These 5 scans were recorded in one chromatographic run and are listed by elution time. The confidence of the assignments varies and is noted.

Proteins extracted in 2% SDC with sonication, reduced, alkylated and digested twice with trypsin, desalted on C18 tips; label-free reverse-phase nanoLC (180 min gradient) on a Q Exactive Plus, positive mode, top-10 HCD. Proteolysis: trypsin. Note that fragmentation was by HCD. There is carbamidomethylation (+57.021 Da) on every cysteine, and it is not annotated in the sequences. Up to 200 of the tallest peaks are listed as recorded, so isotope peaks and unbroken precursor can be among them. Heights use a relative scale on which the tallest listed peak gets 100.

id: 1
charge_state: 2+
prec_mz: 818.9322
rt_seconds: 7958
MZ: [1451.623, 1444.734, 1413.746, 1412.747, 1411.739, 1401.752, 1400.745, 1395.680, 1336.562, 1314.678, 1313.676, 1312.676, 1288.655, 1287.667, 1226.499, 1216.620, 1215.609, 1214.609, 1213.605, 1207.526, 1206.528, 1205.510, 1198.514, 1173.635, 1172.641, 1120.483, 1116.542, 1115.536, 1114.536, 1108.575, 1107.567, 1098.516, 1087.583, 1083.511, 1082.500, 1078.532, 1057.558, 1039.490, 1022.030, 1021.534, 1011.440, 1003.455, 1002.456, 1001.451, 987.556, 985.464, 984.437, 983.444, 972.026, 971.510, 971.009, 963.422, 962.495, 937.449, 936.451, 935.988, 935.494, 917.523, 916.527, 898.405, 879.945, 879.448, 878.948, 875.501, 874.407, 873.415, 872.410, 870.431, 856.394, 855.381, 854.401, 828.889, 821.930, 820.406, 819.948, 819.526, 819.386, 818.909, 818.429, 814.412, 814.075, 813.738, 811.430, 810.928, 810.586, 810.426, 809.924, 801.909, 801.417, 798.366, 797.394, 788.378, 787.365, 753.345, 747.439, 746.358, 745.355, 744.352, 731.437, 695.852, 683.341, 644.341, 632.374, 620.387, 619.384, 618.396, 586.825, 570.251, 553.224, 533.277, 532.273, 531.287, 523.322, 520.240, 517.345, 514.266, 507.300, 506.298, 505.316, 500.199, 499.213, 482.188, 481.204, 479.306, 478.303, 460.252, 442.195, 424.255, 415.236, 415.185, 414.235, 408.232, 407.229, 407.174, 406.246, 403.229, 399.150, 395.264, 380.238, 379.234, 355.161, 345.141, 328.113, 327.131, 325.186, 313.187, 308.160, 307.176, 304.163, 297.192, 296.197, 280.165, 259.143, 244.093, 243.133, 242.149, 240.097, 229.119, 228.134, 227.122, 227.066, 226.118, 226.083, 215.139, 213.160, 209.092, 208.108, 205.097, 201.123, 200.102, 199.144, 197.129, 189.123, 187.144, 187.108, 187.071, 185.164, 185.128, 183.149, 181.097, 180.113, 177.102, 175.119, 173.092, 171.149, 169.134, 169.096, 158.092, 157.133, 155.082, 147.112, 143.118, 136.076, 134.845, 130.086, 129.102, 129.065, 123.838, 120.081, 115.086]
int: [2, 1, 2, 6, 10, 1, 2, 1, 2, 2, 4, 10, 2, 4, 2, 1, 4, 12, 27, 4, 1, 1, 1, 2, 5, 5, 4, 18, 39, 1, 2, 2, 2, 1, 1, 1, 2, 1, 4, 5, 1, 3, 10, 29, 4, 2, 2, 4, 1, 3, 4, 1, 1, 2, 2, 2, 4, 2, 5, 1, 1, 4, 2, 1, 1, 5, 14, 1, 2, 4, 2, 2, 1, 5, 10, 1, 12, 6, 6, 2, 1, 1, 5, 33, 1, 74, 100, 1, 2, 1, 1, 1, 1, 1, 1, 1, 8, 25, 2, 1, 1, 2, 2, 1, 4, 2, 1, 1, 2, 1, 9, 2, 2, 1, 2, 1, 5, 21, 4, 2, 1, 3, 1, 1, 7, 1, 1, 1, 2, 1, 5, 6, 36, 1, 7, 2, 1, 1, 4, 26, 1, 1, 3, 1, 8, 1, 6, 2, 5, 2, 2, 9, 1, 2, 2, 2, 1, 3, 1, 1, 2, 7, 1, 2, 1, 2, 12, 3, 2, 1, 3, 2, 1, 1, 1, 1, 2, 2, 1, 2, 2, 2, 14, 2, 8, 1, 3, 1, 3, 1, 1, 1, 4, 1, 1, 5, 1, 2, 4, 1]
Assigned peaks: no ion series assigned
Peptide: no peptide assigned
Precursor neutral mass: 1635.850 Da

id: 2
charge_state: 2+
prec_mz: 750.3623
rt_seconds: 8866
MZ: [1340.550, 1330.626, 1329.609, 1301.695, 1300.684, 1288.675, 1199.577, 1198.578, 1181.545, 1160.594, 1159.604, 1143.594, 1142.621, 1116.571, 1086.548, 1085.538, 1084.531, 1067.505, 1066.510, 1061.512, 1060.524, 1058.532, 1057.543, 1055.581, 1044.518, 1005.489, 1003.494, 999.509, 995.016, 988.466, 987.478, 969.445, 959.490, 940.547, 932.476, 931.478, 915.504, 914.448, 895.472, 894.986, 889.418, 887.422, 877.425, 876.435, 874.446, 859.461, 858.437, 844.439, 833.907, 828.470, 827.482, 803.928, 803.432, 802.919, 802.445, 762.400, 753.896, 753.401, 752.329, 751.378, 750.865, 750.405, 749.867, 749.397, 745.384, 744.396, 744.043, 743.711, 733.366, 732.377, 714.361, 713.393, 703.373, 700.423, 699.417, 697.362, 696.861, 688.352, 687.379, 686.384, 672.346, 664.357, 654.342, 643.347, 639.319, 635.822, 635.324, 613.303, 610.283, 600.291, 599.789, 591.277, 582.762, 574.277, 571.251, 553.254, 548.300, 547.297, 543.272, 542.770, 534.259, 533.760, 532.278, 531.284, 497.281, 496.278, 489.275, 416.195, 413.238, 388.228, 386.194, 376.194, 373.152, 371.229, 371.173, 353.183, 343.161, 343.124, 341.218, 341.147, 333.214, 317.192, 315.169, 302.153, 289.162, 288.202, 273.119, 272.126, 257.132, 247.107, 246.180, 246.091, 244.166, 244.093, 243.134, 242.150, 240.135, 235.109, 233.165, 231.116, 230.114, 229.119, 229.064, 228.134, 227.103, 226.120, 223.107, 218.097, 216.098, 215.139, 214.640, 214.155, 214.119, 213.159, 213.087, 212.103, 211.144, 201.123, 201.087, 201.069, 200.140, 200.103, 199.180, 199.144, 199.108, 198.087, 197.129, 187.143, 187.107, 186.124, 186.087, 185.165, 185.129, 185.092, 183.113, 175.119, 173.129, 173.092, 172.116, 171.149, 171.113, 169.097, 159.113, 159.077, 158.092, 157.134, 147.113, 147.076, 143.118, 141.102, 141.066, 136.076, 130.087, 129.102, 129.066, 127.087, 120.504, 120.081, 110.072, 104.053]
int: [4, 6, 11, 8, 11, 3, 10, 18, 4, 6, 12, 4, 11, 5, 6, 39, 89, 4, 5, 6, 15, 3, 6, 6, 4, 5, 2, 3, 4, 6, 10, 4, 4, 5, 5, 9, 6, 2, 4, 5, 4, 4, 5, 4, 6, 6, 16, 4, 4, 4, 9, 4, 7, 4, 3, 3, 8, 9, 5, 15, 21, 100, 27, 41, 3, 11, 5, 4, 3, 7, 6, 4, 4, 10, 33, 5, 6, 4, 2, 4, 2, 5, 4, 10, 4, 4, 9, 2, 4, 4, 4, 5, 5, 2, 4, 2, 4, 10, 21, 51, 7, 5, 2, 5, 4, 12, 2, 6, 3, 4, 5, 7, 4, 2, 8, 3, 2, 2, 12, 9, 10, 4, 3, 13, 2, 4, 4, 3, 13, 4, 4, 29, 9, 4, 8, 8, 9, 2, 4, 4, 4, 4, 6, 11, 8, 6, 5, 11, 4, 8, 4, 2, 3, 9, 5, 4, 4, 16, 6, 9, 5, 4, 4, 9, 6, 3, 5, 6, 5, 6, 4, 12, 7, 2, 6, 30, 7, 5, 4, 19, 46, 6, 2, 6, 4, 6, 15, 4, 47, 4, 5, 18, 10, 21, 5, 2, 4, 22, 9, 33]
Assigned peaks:
m/z 147.11: y(1)
m/z 246.18: y(2)
m/z 333.21: y(3)
m/z 496.28: y(4)
m/z 643.35: y(5)
m/z 744.40: y(6)
m/z 858.44: y(7)
m/z 987.48: y(8)
m/z 1084.53: y(9)
m/z 542.77: y(9)++
m/z 1198.58: y(10)
m/z 599.79: y(10)++
m/z 1329.61: y(11)
m/z 171.11: b(2)
m/z 302.15: b(3)
m/z 416.20: b(4)
m/z 129.10: y(1)-H2O
m/z 130.09: y(1)-NH3
m/z 1066.51: y(9)-H2O
m/z 533.76: y(9)-H2O++
m/z 534.26: y(9)-NH3++
m/z 1181.55: y(10)-NH3
m/z 591.28: y(10)-NH3++
m/z 143.12: a(2)
m/z 159.11: internal SV-CO
m/z 169.10: internal SV-H2O
m/z 187.11: internal SV
m/z 198.09: internal NT-H2O
m/z 199.11: internal PE-CO
m/z 212.10: internal NP
m/z 216.10: internal NT
m/z 218.10: internal MN-CO
m/z 227.10: internal PE
m/z 231.12: internal VM
m/z 244.09: internal EN
m/z 246.09: internal MN
m/z 341.15: internal NPE
m/z 752.33: internal PENTFY
m/z 104.05: immonium M
m/z 120.08: immonium F
m/z 136.08: immonium Y
m/z 172.12: b(2) isotope
m/z 497.28: y(4) isotope
m/z 543.27: y(9)++ isotope
m/z 600.29: y(10)++ isotope
m/z 1067.51: y(9)-H2O isotope
m/z 1085.54: y(9) isotope
m/z 1086.55: y(9) 2nd isotope
m/z 1199.58: y(10) isotope
Peptide: AVMNPENTFYSVK, 99%
Monoisotopic mass: 1498.7126 Da
Error: -1.7 ppm
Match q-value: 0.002
Precursor neutral mass: 1498.710 Da

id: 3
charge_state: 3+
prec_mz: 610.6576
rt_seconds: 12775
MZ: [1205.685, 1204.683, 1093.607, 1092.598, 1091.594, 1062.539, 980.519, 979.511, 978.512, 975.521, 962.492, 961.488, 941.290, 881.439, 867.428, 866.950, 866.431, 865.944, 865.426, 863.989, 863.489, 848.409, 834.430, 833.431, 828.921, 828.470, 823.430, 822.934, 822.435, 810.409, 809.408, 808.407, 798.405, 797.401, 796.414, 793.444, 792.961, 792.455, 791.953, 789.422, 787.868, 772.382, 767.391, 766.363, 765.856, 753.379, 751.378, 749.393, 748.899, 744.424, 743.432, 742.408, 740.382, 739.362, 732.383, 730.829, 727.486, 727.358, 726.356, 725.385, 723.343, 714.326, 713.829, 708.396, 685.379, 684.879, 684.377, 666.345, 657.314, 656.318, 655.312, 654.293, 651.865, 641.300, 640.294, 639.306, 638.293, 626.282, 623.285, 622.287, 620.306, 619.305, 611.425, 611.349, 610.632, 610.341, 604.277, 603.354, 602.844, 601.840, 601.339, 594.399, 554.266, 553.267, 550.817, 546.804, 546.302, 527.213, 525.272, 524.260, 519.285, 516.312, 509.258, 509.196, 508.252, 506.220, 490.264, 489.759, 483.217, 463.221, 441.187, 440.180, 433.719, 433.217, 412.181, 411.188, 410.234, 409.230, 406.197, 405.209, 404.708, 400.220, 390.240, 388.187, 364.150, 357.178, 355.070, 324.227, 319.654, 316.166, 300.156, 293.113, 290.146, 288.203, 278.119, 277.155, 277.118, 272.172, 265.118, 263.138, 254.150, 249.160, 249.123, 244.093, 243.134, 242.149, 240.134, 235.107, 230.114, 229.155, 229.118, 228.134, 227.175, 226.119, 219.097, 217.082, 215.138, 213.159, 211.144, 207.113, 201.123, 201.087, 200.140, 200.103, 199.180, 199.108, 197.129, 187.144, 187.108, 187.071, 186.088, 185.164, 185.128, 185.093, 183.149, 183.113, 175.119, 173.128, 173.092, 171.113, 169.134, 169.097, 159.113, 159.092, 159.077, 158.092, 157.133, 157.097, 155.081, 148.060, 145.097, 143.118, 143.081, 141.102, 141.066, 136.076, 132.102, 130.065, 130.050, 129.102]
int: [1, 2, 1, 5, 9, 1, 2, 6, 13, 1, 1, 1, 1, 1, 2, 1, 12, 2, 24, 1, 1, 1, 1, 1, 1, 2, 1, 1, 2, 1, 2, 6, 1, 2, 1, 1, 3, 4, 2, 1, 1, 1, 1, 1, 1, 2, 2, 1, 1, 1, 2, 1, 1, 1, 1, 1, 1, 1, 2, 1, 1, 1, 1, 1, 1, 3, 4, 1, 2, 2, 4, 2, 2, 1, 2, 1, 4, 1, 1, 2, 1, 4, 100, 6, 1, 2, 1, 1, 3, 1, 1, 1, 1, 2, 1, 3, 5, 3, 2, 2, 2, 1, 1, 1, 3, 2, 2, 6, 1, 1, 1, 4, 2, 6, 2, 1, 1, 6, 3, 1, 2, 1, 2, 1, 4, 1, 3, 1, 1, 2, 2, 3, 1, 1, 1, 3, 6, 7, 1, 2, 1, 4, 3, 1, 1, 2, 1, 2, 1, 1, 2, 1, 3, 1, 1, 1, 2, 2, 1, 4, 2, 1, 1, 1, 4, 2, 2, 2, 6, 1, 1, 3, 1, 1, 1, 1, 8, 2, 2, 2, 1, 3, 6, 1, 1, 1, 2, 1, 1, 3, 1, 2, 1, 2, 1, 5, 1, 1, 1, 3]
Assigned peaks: no ion series assigned
Peptide: not identified
Precursor neutral mass: 1828.951 Da

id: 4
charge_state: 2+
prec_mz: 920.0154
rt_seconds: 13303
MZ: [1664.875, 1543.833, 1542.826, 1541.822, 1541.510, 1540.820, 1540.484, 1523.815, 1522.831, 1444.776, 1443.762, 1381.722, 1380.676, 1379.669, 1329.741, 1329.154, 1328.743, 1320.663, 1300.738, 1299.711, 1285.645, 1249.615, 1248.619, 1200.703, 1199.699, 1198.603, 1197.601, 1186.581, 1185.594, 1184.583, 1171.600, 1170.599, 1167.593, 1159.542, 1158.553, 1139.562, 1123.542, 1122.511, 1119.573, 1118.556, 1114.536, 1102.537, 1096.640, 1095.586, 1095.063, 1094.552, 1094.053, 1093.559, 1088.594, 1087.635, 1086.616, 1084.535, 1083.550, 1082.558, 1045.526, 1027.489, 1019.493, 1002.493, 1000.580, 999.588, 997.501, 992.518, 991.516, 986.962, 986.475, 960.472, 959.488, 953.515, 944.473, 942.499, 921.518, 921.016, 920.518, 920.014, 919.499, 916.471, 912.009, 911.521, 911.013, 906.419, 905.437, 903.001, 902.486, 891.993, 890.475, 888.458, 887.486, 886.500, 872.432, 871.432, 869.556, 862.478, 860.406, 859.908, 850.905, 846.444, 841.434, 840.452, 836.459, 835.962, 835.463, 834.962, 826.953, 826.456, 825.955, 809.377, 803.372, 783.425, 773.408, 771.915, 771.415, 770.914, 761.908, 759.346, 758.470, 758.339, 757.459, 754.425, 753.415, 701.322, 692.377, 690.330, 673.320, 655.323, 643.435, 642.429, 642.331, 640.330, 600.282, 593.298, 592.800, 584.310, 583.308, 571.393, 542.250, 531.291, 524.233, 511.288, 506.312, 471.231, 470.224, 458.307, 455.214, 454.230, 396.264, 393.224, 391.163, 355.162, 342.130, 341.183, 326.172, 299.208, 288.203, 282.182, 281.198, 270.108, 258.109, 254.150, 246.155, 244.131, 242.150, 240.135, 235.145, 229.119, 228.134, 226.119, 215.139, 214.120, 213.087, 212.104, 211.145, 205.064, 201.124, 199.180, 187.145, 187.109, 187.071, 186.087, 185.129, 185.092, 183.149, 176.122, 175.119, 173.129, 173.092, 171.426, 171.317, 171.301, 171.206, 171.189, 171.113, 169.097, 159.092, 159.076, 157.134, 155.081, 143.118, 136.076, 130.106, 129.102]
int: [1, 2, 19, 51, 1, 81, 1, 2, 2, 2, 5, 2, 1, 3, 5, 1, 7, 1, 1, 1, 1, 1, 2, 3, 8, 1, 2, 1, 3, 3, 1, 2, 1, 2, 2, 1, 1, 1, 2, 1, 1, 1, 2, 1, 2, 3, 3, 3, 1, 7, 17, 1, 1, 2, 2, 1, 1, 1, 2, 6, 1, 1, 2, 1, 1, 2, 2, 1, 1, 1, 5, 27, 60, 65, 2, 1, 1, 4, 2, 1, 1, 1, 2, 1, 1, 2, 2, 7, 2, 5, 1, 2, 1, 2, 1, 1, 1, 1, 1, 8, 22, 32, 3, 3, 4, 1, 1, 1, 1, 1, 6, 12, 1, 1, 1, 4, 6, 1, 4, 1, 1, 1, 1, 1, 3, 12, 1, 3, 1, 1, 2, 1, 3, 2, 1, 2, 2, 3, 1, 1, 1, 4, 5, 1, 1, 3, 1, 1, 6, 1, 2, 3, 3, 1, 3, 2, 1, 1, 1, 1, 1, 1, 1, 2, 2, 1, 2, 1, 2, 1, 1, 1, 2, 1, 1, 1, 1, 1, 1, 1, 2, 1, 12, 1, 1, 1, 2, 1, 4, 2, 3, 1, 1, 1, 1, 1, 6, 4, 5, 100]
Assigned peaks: no ion series assigned
Peptide: no reliable match
Precursor neutral mass: 1838.016 Da

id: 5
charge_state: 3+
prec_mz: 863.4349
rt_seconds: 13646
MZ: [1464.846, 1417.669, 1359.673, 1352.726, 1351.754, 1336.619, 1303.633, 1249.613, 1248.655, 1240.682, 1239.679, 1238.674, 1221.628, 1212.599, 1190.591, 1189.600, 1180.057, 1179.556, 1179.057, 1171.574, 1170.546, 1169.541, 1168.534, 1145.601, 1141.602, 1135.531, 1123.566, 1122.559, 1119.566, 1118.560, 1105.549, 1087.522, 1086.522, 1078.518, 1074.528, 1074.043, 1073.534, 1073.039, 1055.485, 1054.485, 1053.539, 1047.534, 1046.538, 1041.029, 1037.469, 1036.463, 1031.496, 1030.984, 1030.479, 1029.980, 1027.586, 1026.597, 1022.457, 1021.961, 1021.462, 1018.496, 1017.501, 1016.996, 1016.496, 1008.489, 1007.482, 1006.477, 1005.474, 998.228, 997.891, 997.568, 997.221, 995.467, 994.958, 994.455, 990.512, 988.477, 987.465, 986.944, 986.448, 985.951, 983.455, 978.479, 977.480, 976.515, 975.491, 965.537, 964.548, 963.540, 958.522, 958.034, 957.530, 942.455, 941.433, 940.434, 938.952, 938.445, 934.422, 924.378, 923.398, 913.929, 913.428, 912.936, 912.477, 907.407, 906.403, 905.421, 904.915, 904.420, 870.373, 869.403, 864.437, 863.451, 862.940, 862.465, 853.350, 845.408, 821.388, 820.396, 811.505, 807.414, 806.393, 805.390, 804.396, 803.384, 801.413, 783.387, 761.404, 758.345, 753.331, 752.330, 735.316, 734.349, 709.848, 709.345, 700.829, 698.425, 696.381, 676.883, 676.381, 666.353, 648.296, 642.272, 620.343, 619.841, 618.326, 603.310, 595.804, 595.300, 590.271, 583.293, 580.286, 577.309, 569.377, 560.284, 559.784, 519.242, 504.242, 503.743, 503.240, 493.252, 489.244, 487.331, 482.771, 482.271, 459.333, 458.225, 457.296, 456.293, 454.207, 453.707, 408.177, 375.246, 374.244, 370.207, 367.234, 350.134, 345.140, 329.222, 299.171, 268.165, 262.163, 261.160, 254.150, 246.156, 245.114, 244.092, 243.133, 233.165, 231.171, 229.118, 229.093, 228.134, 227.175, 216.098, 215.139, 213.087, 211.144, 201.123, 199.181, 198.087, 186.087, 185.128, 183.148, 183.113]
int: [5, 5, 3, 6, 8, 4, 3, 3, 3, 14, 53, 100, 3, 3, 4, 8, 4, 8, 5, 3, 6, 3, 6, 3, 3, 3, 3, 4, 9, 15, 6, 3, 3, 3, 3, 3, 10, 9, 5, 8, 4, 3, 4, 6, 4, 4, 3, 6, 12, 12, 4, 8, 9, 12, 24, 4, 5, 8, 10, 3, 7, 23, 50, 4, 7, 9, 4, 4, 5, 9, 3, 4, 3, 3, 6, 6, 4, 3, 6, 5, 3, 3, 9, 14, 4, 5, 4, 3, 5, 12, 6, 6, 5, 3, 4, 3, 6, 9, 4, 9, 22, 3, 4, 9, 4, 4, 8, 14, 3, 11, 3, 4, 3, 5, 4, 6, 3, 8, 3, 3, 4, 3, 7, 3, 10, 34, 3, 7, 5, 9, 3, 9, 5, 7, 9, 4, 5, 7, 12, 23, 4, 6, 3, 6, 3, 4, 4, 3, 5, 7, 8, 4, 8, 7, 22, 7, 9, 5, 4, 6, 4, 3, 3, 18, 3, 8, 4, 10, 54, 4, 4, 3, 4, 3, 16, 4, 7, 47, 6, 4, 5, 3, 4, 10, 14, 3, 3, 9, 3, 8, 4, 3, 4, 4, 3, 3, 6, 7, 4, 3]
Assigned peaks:
m/z 186.09: b(2)
m/z 493.25: b(5)
m/z 580.29: b(6)
m/z 752.33: b(8)
m/z 906.40: b(10)
m/z 453.71: b(10)++
m/z 1005.47: b(11)
m/z 503.24: b(11)++
m/z 1118.56: b(12)
m/z 559.78: b(12)++
m/z 1189.60: b(13)
m/z 595.30: b(13)++
m/z 1303.63: b(14)
m/z 1417.67: b(15)
m/z 709.35: b(15)++
m/z 1078.52: b(21)++
m/z 227.18: y(2)-H2O
m/z 761.40: y(7)-NH3
m/z 1249.61: y(24)-NH3++
m/z 987.47: b(11)-H2O
m/z 700.83: b(15)-NH3++
m/z 977.48: a(11)
m/z 254.15: internal PGV
m/z 299.17: internal IAN
m/z 350.13: internal DYA
m/z 367.23: internal PGVI
m/z 454.21: b(10)++ isotope
m/z 503.74: b(11)++ isotope
m/z 504.24: b(11)++ 2nd isotope
m/z 560.28: b(12)++ isotope
m/z 595.80: b(13)++ isotope
m/z 709.85: b(15)++ isotope
m/z 753.33: b(8) isotope
m/z 907.41: b(10) isotope
m/z 978.48: a(11) isotope
m/z 988.48: b(11)-H2O isotope
m/z 1006.48: b(11) isotope
m/z 1007.48: b(11) 2nd isotope
m/z 1008.49: b(11) 3rd isotope
m/z 1119.57: b(12) isotope
Peptide: ANHGISGDPGVIANNYIDYAIN[+0.9840]ALI with an M+2 precursor, 75%
Precursor neutral mass: 2587.283 Da (M+2 peak)